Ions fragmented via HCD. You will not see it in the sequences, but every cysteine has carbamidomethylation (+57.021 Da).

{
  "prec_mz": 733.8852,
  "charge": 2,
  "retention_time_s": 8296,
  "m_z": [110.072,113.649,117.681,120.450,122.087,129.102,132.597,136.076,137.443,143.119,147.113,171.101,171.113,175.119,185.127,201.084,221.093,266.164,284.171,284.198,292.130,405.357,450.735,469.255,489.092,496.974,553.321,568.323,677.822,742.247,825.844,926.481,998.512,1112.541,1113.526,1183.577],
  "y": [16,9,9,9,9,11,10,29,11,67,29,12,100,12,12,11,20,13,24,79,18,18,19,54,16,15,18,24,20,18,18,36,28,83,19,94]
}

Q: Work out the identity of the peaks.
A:
147.113: y1
284.171: y2
469.255: y4
568.323: y5
926.481: y8
1112.541: y10
171.113: b2
284.198: b3
998.512: b10
129.102: y1-H2O
266.164: y2-H2O
143.119: a2
185.127: int(LA)
110.072: imm H

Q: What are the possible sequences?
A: GILADATEQVGQHK (0.99)

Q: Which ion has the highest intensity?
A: m/z 171.113 is identified as b2, representing the first 2 residues (GI), charge 1+.

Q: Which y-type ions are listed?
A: y1, y2, y4, y5, y8 and y10.